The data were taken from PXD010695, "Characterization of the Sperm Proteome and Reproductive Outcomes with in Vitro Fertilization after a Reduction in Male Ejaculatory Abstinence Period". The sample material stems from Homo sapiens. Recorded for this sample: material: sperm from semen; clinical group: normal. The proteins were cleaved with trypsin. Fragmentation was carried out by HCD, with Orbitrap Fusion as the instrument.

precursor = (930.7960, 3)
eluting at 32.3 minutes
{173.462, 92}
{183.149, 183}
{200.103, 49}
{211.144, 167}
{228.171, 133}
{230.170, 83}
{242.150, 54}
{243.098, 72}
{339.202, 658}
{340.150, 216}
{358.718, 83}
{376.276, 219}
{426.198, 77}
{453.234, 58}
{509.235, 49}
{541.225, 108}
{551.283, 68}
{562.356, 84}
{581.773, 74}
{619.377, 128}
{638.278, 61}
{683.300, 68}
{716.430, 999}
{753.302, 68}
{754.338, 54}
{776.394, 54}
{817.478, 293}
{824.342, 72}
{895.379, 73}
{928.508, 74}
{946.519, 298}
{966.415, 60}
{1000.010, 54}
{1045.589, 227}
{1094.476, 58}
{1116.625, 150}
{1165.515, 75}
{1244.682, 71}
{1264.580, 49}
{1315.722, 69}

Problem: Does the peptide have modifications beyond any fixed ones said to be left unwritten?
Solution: Yes, this peptide has acetylation on the N-terminus and a TMT 6/10/11-plex tag on K25.

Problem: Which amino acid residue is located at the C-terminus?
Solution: Residue: lysine (K).

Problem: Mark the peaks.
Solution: 183.149 -> int PL-28; 200.103 -> int AQ; 211.144 -> int PL; 230.170 -> intact tag; 242.150 -> int LQ; 243.098 -> b2; 339.202 -> int PLQ; 340.150 -> b3; 358.718 -> y4^2+; 376.276 -> y1; 426.198 -> int PGAAE; 453.234 -> b4; 509.235 -> int PDPGAA; 541.225 -> int PGAAED; 551.283 -> int PLQPD; 562.356 -> y2; 619.377 -> y3; 716.430 -> y4; 817.478 -> y5; 928.508 -> y6-18; 946.519 -> y6; 1045.589 -> y7; 1116.625 -> y8; 1244.682 -> y9; 1315.722 -> y10

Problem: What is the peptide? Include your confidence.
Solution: [+42.0106]-AEPLQPDPGAAEDAAAQAVETPGWK[+229.1629]
Assignment confidence: secure, 99%